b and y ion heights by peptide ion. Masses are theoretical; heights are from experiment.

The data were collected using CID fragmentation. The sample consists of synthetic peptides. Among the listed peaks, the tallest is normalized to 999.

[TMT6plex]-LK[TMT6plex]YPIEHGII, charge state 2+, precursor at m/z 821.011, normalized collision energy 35
1298.767 20 [y9] / 1202.755 140 [b6] / 1073.712 70 [b5] / 941.509 20 [y8] / 863.576 90 [b3] / 778.446 60 [y7]
755.463 779 [b9++] / 700.512 100 [b2] / 698.921 999 [b8++] / 670.411 350 [b7++] / 601.881 140 [b6++] / 568.309 20 [y5]
537.360 50 [b5++] / 439.266 40 [y4] / 343.254 20 [b1]

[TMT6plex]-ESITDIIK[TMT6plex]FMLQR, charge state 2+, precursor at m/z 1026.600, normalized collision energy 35
1878.081 100 [b12] / 1750.022 50 [b11] / 1693.987 180 [y12] / 1636.938 70 [b10] / 1606.955 90 [y11] / 1505.898 70 [b9]
1493.871 240 [y10] / 1392.823 160 [y9] / 1358.830 140 [b8] / 1277.797 849 [y8] / 1164.712 200 [y7] / 1051.628 210 [y6]
1001.572 140 [b7] / 939.544 270 [b12++] / 888.488 170 [b6] / 875.515 130 [b11++] / 847.497 390 [y12++] / 818.973 150 [b10++]
803.981 50 [y11++] / 775.404 999 [b5] / 753.453 90 [b9++] / 747.439 50 [y10++] / 696.915 40 [y9++] / 694.370 170 [y5]
679.918 60 [b8++] / 660.377 80 [b4] / 639.402 420 [y8++] / 582.860 20 [y7++] / 559.329 120 [b3] / 547.302 70 [y4]
446.245 150 [b2] / 416.262 50 [y3] / 359.213 110 [b1] / 303.178 10 [y2]

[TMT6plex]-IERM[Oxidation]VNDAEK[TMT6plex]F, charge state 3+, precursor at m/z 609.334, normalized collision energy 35
723.424 50 [y4] / 652.387 10 [y3] / 587.808 999 [b8++] / 552.289 60 [b7++] / 523.344 20 [y2]

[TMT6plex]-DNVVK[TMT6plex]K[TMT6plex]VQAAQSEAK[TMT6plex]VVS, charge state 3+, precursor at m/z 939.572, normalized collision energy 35
1445.816 30 [y12] / 1346.748 89 [y11] / 1236.760 134 [y17++] / 1218.689 149 [y10] / 1179.738 149 [y16++] / 1147.652 119 [y9]
1130.204 60 [y15++] / 1080.670 75 [y14++] / 1078.636 75 [b14++] / 1076.615 89 [y8] / 1043.117 134 [b13++] / 1014.635 75 [b5]
978.596 89 [b12++] / 948.556 89 [y7] / 902.041 104 [y13++] / 871.051 999 [b10++] / 861.524 75 [y6] / 835.532 358 [b9++]
800.013 358 [b8++] / 735.984 298 [b7++] / 732.482 134 [y5] / 723.412 60 [y12++] / 686.450 283 [b6++] / 661.445 60 [y4]
657.377 60 [b4] / 558.308 60 [b3] / 507.821 30 [b5++] / 459.240 60 [b2] / 431.266 30 [y6++] / 345.197 45 [b1]

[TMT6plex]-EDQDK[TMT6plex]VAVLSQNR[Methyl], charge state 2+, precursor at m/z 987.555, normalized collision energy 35
1785.975 70 [b12] / 1671.932 20 [b11] / 1615.896 60 [y12] / 1543.873 20 [b10] / 1500.870 190 [y11] / 1456.841 130 [b9]
1372.811 50 [y10] / 1343.757 210 [b8] / 1257.784 739 [y9] / 1244.689 160 [b7] / 1173.652 170 [b6] / 1074.583 150 [b5]
900.526 230 [y8] / 893.491 130 [b12++] / 836.470 80 [b11++] / 808.452 410 [y12++] / 801.458 220 [y7] / 772.440 60 [b10++]
750.938 999 [y11++] / 730.421 140 [y6] / 728.924 130 [b9++] / 717.325 829 [b4] / 686.909 50 [y10++] / 672.382 150 [b8++]
631.352 140 [y5] / 629.396 999 [y9++] / 622.848 90 [b7++] / 602.298 50 [b3] / 587.329 50 [b6++] / 518.268 90 [y4]
474.240 330 [b2] / 431.236 20 [y3] / 359.213 50 [b1]

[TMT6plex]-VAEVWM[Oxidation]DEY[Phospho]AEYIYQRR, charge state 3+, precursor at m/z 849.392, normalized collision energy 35
1924.828 30 [b13] / 1811.744 30 [b12] / 1648.680 60 [b11] / 1585.668 110 [y11] / 1519.638 30 [b10] / 1470.641 50 [y10]
1448.601 30 [b9] / 1341.599 60 [y9] / 1205.571 80 [b8] / 1186.529 460 [b16++] / 1109.469 490 [y16++] / 1098.569 70 [y8]
1076.528 659 [b7] / 1027.532 110 [y7] / 1009.429 160 [y14++] / 961.501 350 [b6] / 959.895 170 [y13++] / 898.489 200 [y6]
866.855 100 [y12++] / 814.466 999 [b5] / 793.338 340 [y11++] / 735.426 659 [y5] / 671.303 450 [y9++] / 628.387 350 [b4]
622.342 380 [y4] / 549.788 240 [y8++] / 529.318 270 [b3] / 514.270 340 [y7++] / 459.279 130 [y3] / 449.748 529 [y6++]
400.276 140 [b2] / 368.217 220 [y5++] / 331.220 140 [y2] / 329.239 240 [b1] / 311.675 270 [y4++]

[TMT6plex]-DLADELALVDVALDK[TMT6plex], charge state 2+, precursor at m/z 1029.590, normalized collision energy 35
1713.984 60 [y14] / 1682.905 190 [b14] / 1600.900 100 [y13] / 1567.878 70 [b13] / 1529.862 130 [y12] / 1454.794 120 [b12]
1414.835 420 [y11] / 1383.757 170 [b11] / 1285.793 539 [y10] / 1284.688 539 [b10] / 1172.709 430 [y9] / 1169.661 470 [b9]
1101.672 330 [y8] / 1070.593 659 [b8] / 988.588 669 [y7] / 957.509 889 [b7] / 889.519 719 [y6] / 886.472 789 [b6]
774.492 729 [y5] / 773.388 599 [b5] / 765.435 10 [y12++] / 675.424 420 [y4] / 644.345 999 [b4] / 643.400 20 [y10++]
604.387 250 [y3] / 529.318 170 [b3] / 491.303 230 [y2] / 458.281 130 [b2] / 376.276 699 [y1] / 345.197 210 [b1]

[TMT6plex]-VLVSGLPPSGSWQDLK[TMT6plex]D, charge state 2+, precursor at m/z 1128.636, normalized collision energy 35
1928.033 30 [y16] / 1814.949 20 [y15] / 1765.969 10 [b15] / 1715.880 70 [y14] / 1652.885 70 [b14] / 1628.848 70 [y13]
1571.827 40 [y12] / 1537.858 20 [b13] / 1458.743 999 [y11] / 1361.690 60 [y10] / 1264.637 80 [y9] / 1223.720 10 [b11]
1177.605 50 [y8] / 1120.584 20 [y7] / 1079.666 60 [b9] / 1062.117 260 [b16++] / 1033.552 80 [y6] / 992.634 10 [b8]
964.520 10 [y16++] / 895.581 30 [b7] / 847.472 10 [y5] / 798.529 869 [b6] / 729.875 120 [y11++] / 719.414 20 [y4]
685.445 370 [b5] / 681.349 20 [y10++] / 628.423 100 [b4] / 604.387 110 [y3] / 541.391 140 [b3] / 491.303 20 [y2]
442.323 110 [b2] / 329.239 30 [b1]

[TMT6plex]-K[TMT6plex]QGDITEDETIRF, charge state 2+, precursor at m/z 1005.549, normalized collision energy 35
1688.911 30 [b11] / 1575.827 20 [b10] / 1474.779 100 [b9] / 1423.670 60 [y12] / 1345.736 709 [b8] / 1295.611 80 [y11]
1238.590 30 [y10] / 1230.709 130 [b7] / 1123.563 709 [y9] / 1101.667 40 [b6] / 1010.479 10 [y8] / 923.010 240 [b12++]
909.431 90 [y7] / 887.535 999 [b4] / 844.959 80 [b11++] / 788.417 100 [b10++] / 780.389 180 [y6] / 772.508 30 [b3]
737.893 70 [b9++] / 715.487 80 [b2] / 673.372 140 [b8++] / 665.362 609 [y5] / 648.309 20 [y11++] / 615.858 30 [b7++]
587.428 170 [b1] / 536.319 110 [y4] / 322.187 10 [y2]

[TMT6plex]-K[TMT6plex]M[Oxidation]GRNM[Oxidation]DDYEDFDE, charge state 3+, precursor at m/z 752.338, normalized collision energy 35
1054.477 500 [b13++] / 996.963 583 [b12++] / 923.429 749 [b11++] / 865.916 416 [b10++] / 817.289 333 [y6] / 801.394 167 [b9++]
734.464 83 [b2] / 732.765 83 [y11++] / 719.863 999 [b8++] / 662.349 666 [b7++] / 654.225 167 [y5] / 474.297 83 [b4++]
263.087 250 [y2]

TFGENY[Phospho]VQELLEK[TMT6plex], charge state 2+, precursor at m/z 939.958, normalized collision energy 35
1630.793 20 [y11] / 1503.640 220 [b12] / 1444.729 150 [y9] / 1374.598 260 [b11] / 1330.686 170 [y8] / 1261.514 250 [b10]
1148.430 160 [b9] / 1087.656 480 [y7] / 1019.387 170 [b8] / 988.588 779 [y6] / 891.328 709 [b7] / 889.434 270 [y12++]
860.529 699 [y5] / 815.900 440 [y11++] / 792.260 180 [b6] / 787.389 70 [y10++] / 731.486 669 [y4] / 722.868 100 [y9++]
665.846 30 [y8++] / 618.402 999 [y3] / 549.230 30 [b5] / 544.332 90 [y7++] / 505.318 679 [y2] / 494.797 10 [y6++]
435.187 30 [b4] / 376.276 639 [y1]

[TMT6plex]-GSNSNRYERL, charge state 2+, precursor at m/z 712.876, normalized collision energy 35
1138.560 90 [y9] / 1137.549 150 [b8] / 1008.506 20 [b7] / 845.443 30 [b6] / 736.410 20 [y5] / 689.342 70 [b5]
647.328 999 [b9++] / 580.309 40 [y4] / 575.299 30 [b4] / 569.278 140 [b8++] / 504.757 40 [b7++] / 488.267 10 [b3]
423.225 10 [b6++] / 374.224 10 [b2] / 288.203 80 [y2]